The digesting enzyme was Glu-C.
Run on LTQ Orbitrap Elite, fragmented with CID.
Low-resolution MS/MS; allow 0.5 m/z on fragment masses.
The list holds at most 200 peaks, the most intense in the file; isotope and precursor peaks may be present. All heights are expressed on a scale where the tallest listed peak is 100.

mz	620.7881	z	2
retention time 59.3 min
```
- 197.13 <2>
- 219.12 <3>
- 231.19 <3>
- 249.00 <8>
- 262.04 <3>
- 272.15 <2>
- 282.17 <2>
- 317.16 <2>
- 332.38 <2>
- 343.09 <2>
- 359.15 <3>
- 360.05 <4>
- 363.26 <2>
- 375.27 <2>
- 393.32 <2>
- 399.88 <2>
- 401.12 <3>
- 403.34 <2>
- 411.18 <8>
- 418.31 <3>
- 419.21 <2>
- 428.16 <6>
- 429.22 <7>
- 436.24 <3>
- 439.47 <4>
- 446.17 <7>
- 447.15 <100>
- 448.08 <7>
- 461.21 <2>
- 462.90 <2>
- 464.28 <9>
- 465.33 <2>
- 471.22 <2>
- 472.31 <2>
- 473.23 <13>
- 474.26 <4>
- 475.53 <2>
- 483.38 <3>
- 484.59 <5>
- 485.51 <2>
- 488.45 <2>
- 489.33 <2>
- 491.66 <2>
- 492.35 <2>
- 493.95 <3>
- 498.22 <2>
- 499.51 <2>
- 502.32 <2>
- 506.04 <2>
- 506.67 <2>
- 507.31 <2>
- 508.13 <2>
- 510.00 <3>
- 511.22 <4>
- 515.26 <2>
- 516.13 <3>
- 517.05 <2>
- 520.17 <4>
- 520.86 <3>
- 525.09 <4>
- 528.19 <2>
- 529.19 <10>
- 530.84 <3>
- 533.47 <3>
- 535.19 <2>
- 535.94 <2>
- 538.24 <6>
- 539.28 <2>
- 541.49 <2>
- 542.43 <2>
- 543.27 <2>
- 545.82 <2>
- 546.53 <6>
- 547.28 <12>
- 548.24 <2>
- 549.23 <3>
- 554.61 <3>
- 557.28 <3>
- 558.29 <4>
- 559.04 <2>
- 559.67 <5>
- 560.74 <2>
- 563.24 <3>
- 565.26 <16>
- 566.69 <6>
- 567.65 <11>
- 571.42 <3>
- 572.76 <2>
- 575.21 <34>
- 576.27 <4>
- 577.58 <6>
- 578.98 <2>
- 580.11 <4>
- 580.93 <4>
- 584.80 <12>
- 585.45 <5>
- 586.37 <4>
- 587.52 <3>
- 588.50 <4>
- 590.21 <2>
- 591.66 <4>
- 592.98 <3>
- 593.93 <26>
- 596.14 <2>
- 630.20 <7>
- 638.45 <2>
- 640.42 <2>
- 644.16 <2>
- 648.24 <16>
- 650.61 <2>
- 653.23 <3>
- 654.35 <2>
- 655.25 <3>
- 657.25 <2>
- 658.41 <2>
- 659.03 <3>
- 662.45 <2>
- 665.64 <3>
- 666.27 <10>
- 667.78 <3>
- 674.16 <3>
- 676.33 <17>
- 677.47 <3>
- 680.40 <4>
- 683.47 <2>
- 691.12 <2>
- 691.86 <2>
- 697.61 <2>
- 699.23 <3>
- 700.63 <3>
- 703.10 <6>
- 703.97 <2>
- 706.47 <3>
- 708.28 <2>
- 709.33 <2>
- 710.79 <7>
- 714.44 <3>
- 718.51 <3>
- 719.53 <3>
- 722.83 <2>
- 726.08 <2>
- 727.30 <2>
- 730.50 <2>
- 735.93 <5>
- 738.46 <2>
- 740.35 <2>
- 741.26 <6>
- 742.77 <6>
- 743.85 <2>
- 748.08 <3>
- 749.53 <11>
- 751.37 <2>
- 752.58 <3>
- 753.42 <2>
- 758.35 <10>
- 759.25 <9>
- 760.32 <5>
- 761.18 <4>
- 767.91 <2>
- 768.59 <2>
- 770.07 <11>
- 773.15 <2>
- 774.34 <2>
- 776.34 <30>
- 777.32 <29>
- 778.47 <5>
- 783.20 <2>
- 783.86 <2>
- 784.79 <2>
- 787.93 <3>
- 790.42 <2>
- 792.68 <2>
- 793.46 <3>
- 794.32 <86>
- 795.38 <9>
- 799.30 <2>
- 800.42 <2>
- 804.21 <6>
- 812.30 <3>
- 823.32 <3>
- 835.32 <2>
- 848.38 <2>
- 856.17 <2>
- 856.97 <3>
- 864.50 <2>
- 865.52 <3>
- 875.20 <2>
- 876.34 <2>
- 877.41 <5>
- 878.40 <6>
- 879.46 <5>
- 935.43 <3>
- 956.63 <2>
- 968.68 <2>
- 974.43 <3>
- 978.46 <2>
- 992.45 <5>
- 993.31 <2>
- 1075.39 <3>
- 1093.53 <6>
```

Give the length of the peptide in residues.
The peptide has 12 residues.

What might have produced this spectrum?
* AFSSATTQPTTE (very strong)

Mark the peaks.
y(2) at 249.00, y(4) at 447.15, y(5) at 575.21, y(6) at 676.33, y(8) at 848.38, y(9) at 935.43, b(2) at 219.12, b(5) at 464.28, b(6) at 565.26, b(7) at 666.27, b(8) at 794.32, b(10) at 992.45, b(11) at 1093.53, b(5)-18 at 446.17, b(6)-18 at 547.28, b(7)-18 at 648.24, b(8)-18 at 776.34, b(10)-18 at 974.43, y(4) isotope at 448.08, b(5) isotope at 465.33, b(6)-18 isotope at 548.24, y(5) isotope at 576.27, y(6) isotope at 677.47, b(8) isotope at 795.38, b(10) isotope at 993.31

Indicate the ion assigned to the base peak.
m/z 447.15 represents y(4), namely the last 4 residues (PTTE), charge 1+.

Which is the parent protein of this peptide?
Probable acyl-CoA desaturase (SPCC1281.06c, O94523), residues 8 to 19.

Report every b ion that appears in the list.
b2, b5, b6, b7, b8, b10 and b11.